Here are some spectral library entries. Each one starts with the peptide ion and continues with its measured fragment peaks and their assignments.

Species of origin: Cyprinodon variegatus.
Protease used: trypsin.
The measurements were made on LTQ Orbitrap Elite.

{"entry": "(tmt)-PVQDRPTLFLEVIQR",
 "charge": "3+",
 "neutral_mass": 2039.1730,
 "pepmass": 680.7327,
 "mz_values": [101.070, 112.087, 116.071, 120.081, 173.149, 175.119, 186.153, 230.170, 243.134, 251.248, 253.242, 255.249, 255.261, 257.268, 261.159, 261.269, 269.125, 286.151, 315.260, 343.204, 343.254, 376.276, 390.202, 398.297, 399.234, 413.242, 416.262, 426.291, 456.338, 515.329, 539.339, 554.349, 619.364, 644.373, 669.376, 686.408, 741.419, 750.399, 757.457, 808.451, 904.525, 934.522, 1006.542, 1017.601, 1108.666, 1118.647, 1136.656, 1204.657, 1215.706, 1255.724, 1283.730, 1360.774, 1368.820, 1370.731, 1396.813, 1497.856, 1525.831, 1525.856, 1624.918, 1713.943, 1811.018, 1883.053, 1885.058, 2039.174],
 "intensity_values": [65, 59, 45, 165, 49, 322, 84, 546, 44, 554, 603, 999, 462, 275, 44, 193, 47, 99, 75, 65, 127, 79, 62, 80, 57, 59, 61, 162, 45, 129, 54, 73, 96, 109, 141, 210, 57, 47, 120, 132, 220, 66, 43, 60, 68, 50, 145, 116, 347, 89, 287, 91, 97, 48, 206, 196, 46, 667, 123, 77, 177, 210, 559, 463],
 "annotation": ["imm. Q", "imm. R-NH3", "", "imm. F", "", "y1", "", "tag ion", "", "", "", "", "", "", "", "", "", "y2-NH3", "", "", "", "", "internal FLE", "a2", "y3-NH3", "b5²⁺", "y3", "b2", "", "y4", "", "b3", "", "y5", "b4", "y11²⁺", "", "", "y6", "b5-NH3", "y7", "", "b7-NH3", "y8", "a8", "y9", "b8", "", "y10", "", "b9", "", "a10", "", "b10", "a11", "", "b11", "b12", "", "", "", "", ""]}
Probability correct: 99%

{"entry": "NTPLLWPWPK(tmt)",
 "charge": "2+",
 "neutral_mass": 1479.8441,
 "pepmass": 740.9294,
 "mz_values": [120.081, 125.071, 136.076, 143.082, 159.092, 170.061, 171.077, 173.150, 181.097, 183.149, 188.103, 198.087, 199.108, 209.093, 211.144, 216.098, 229.167, 230.170, 248.181, 251.248, 252.099, 255.249, 255.261, 256.144, 261.269, 269.125, 272.176, 284.140, 294.181, 295.140, 296.234, 312.193, 313.151, 324.228, 376.275, 380.255, 398.240, 426.237, 438.271, 444.302, 448.589, 449.699, 472.327, 473.329, 479.284, 482.311, 503.079, 517.274, 531.827, 593.596, 659.407, 677.871, 692.776, 727.591, 737.095, 739.242, 756.460, 761.207, 792.478, 806.100, 832.228, 857.894, 942.540, 1202.899],
 "intensity_values": [29, 43, 26, 31, 124, 33, 35, 22, 21, 247, 66, 49, 15, 19, 406, 74, 15, 134, 17, 139, 18, 189, 167, 97, 47, 40, 24, 74, 16, 67, 20, 24, 28, 108, 153, 16, 25, 29, 21, 23, 14, 14, 26, 999, 14, 27, 15, 15, 18, 19, 115, 19, 18, 16, 18, 16, 207, 17, 20, 16, 16, 20, 31, 26],
 "annotation": ["", "", "", "", "imm. W", "", "", "", "internal TP-H2O", "internal PL-CO", "a2", "b2-H2O", "internal TP", "", "internal PL", "b2", "", "tag ion", "", "", "", "", "", "internal WP-CO", "", "", "", "internal WP", "internal TPL-H2O", "b3-H2O", "", "internal TPL", "b3", "internal PLL", "y1", "", "a4", "b4", "", "", "", "", "", "y2", "", "", "", "", "", "", "y3", "", "", "", "", "", "y4", "", "", "", "", "", "y5", ""]}
Probability correct: 99%

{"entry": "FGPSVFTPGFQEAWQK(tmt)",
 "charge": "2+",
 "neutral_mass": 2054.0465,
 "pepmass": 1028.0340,
 "mz_values": [120.081, 155.081, 157.097, 159.092, 167.081, 173.150, 174.128, 177.102, 185.092, 202.118, 205.097, 219.149, 224.103, 230.170, 231.113, 238.155, 242.114, 249.123, 251.247, 255.248, 255.261, 256.166, 257.255, 257.268, 259.144, 261.268, 266.150, 274.155, 276.134, 284.160, 295.177, 302.150, 313.187, 323.171, 343.208, 344.160, 361.186, 371.172, 373.186, 376.276, 389.181, 402.212, 425.218, 429.088, 430.208, 442.245, 443.228, 460.255, 470.239, 495.272, 504.334, 531.256, 559.254, 613.280, 630.287, 690.414, 761.450, 788.369, 890.496, 1018.547, 1165.617, 1222.625, 1319.692, 1703.562],
 "intensity_values": [541, 545, 315, 112, 673, 94, 91, 155, 537, 186, 213, 100, 676, 801, 114, 91, 296, 154, 999, 830, 899, 150, 124, 524, 198, 275, 418, 93, 151, 214, 298, 394, 228, 135, 95, 139, 99, 517, 93, 615, 95, 96, 107, 147, 218, 130, 112, 149, 154, 147, 668, 121, 329, 93, 128, 876, 563, 97, 244, 95, 92, 157, 356, 97],
 "annotation": ["imm. F", "", "", "imm. W", "", "", "", "a2", "", "", "b2", "", "internal GPS-H2O", "tag ion", "", "", "internal GPS", "", "", "", "", "", "", "", "", "", "internal PSV-H2O", "a3", "", "internal PSV", "", "b3", "", "", "", "", "a4", "b4-H2O", "", "y1", "b4", "", "", "", "internal PGFQ", "", "", "", "b5-H2O", "", "y2", "", "internal PGFQE", "", "internal PGFQEA", "y3", "y4", "", "y5", "y6", "y7", "", "y9", ""]}
Probability correct: 99%

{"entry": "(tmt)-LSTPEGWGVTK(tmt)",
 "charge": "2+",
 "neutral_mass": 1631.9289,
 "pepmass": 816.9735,
 "mz_values": [136.076, 159.091, 173.150, 186.153, 188.160, 199.108, 227.103, 229.167, 230.170, 238.082, 248.181, 251.247, 253.242, 255.249, 255.261, 256.093, 257.255, 257.268, 261.269, 284.124, 315.259, 343.254, 351.311, 376.276, 401.145, 402.292, 412.276, 419.157, 429.089, 430.286, 442.207, 470.203, 477.323, 487.308, 490.194, 503.339, 513.324, 527.223, 531.333, 576.393, 598.294, 633.413, 729.433, 757.429, 768.499, 794.957, 814.449, 819.492, 876.516, 972.539, 973.526, 1000.531, 1005.553, 1057.543, 1102.607, 1128.617, 1156.613, 1203.645, 1290.674, 1403.760, 1475.790, 1477.817, 1479.808, 1632.931],
 "intensity_values": [59, 25, 62, 60, 34, 35, 45, 21, 834, 22, 26, 631, 645, 999, 360, 42, 326, 383, 227, 52, 176, 255, 21, 158, 24, 58, 22, 33, 35, 251, 38, 22, 162, 39, 28, 139, 36, 35, 184, 36, 29, 195, 37, 61, 20, 21, 87, 58, 124, 62, 19, 38, 47, 76, 195, 28, 34, 20, 48, 22, 53, 103, 25, 138],
 "annotation": ["", "imm. W", "", "", "", "", "", "", "tag ion", "", "", "", "", "", "", "", "", "", "", "internal PEG", "a1", "b1", "", "y1", "", "a2", "b2-H2O", "", "", "b2", "", "internal PEGW", "y2", "", "", "a3", "b3-H2O", "internal PEGWG", "b3", "y3", "", "y4", "a5", "b5", "", "", "b6", "y5", "y6", "a7", "", "b7", "y7", "b8", "y8", "a9", "b9", "", "", "", "", "", "", "p"]}
Probability correct: 99%